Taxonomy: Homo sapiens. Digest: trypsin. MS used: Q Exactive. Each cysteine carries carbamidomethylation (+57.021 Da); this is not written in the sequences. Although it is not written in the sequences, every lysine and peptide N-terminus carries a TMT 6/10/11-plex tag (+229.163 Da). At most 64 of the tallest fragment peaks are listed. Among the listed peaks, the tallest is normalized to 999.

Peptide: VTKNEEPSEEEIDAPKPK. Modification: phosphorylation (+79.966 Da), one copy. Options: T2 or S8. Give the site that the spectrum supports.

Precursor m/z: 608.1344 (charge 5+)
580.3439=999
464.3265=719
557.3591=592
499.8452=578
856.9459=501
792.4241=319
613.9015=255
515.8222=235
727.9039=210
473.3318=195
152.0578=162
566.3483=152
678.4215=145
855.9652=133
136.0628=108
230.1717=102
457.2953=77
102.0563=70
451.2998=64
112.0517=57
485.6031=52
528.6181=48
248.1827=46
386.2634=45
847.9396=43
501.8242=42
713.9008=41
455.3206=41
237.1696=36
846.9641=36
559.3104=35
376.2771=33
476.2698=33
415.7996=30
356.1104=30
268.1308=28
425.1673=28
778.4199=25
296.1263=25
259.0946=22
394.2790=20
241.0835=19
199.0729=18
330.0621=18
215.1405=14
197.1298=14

The peptide is VTKNEEPS(+79.97)EEEIDAPKPK; the site is S8. The ion evidence from b4^2+ at 451.2998, b5^2+ at 515.8222 and b6^2+ at 580.3439 matches a modified S8 and not a modification on T2.

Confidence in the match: near certain
Explained peaks: 102.06 imm(E), 230.17 whole tag, 237.17 y2^2+, 241.08 internal EE-18, 259.09 internal EE, 376.28 y1, 394.28 b3^2+, 415.80 y3^2+, 451.30 b4^2+, 455.32 y2-18, 464.33 y4^2+, 473.33 y2, 499.85 y5^2+, 515.82 b5^2+, 557.36 y6^2+, 580.34 b6^2+, 613.90 y7^2+, 678.42 y8^2+, 727.90 b9-98^2+, 792.42 b10-98^2+, 856.95 b11-98^2+